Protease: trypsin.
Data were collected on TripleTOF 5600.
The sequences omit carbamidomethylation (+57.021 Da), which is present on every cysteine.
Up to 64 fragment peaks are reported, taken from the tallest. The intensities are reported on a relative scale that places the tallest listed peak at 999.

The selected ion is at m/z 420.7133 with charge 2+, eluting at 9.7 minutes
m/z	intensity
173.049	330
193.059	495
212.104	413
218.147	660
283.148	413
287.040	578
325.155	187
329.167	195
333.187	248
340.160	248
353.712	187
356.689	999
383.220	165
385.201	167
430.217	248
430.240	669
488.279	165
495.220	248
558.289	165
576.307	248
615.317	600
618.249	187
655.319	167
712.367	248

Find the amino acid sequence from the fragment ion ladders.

A neutral mass of 839.412 Da follows from the precursor at m/z 420.7133 with charge 2+.

The y series goes from the C-terminus, and its starting value is water plus a proton (19.018):
y2 218.147: +199.129 = possibly A + K
y3 333.187: +115.040 = D
y4 430.240: +97.053 = P
y? 558.289: +128.049 = possibly Q, or A + G
y? 615.317: +57.028 = G
y? 712.367: +97.050 = P
Going from the last y ion to the whole peptide (MH+): 128.05 = possibly Q, or A + G

The b ions, taken from the N-terminus, build up from a proton (1.007):
b? 283.148: +282.141 = a gap, not read here
b? 340.160: +57.012 = G

b 340.160 plus y 430.240 differs from the neutral mass plus two protons by 71.03 = A

Combined: <128.05>PGGAPD<199.129>. These steps give only the mass of each gap.

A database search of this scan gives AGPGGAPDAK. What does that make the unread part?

AG accounts for the 128.05 gap (calc. 128.059).
AK accounts for the 199.129 gap (calc. 199.132).
Total: 839.414 Da calculated, 839.412 Da from the precursor.

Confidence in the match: 0.99
Fragment annotation: 218.147 y2 | 333.187 y3 | 430.240 y4 | 558.289 y6 | 615.317 y7 | 712.367 y8 | 356.689 y8 2+ | 385.201 y9 2+ | 283.148 b4 | 340.160 b5 | 212.104 internal GPG | 495.220 internal PGGAPD